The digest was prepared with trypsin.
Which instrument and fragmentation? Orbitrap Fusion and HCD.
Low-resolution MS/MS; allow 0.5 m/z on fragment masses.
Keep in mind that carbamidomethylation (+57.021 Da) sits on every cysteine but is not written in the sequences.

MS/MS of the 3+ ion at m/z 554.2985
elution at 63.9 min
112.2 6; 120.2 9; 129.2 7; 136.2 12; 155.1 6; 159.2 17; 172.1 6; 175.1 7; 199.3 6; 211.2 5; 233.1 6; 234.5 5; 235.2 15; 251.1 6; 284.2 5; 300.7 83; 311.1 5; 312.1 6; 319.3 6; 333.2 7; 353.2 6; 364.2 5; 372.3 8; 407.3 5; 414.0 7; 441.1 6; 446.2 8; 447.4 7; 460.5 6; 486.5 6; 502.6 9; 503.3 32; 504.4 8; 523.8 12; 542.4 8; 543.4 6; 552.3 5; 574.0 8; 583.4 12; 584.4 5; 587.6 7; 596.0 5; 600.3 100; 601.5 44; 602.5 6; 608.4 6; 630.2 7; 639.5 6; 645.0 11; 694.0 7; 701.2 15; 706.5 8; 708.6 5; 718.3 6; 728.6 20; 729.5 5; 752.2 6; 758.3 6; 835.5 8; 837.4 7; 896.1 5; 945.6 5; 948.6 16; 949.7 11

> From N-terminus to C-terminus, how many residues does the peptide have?
It has 16 residues.

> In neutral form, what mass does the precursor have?
M = (m/z − 1.00728) × 3 = 1659.874 Da.

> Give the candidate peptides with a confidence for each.
  GYWKGDAGLLPGLASR, high, 99%

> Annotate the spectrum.
136.2: Imm-Y | 159.2: Imm-W | 175.1: y1 | 300.7: y6²⁺ | 333.2: y3 | 407.3: b3 | 446.2: y4 | 503.3: y5 | 504.4: y5 iso1 | 583.4: y6-NH3 | 584.4: y6-NH3 iso1 | 600.3: y6 | 601.5: y6 iso1 | 608.4: b12²⁺ | 835.5: b8 | 948.6: b9 | 949.7: b9 iso1